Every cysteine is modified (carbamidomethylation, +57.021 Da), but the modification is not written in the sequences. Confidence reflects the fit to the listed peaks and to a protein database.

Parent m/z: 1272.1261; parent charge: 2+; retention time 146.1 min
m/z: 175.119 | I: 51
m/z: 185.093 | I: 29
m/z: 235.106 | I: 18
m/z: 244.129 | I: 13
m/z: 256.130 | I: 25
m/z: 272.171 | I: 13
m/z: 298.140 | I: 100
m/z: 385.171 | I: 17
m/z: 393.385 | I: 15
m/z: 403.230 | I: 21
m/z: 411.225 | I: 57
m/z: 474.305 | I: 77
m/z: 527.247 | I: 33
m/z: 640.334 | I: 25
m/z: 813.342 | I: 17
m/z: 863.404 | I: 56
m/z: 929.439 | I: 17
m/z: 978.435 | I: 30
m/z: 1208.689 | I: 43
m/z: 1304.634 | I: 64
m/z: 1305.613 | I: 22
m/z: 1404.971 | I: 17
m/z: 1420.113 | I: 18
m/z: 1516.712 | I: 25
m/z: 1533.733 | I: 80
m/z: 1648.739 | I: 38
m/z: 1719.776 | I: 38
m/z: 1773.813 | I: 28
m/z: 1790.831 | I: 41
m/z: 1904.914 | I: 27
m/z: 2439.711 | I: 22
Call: AASPAEILAADGATPTKDNCDSVIR (very likely)
Modifications: only the fixed ones; Theoretical neutral mass: 2542.2333 Da; Error: +1.7 ppm; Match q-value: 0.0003; Neutral mass: 2542.238 Da
Annotated peaks: 175.119 (y1); 185.093 (SP internal); 244.129 (KD internal); 256.130 (ASP internal); 298.140 (PAE internal); 385.171 (SPAE internal); 411.225 (PAEI internal); 474.305 (y4); 527.247 (b6); 640.334 (b7); 863.404 (y7); 978.435 (y8); 1304.634 (y11); 1516.712 (y14-NH3); 1533.733 (y14); 1719.776 (y16); 1773.813 (y17-NH3); 1790.831 (y17)

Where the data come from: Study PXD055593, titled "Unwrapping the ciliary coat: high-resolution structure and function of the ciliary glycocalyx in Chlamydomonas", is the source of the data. The sample analysed here came from Chlamydomonas reinhardtii. Recorded for this sample: strain: M32; genotype: wild type; material: isolated cilia. The protein sample was treated with trypsin for digestion. Spectra were acquired by HCD fragmentation; the instrument was Q Exactive HF.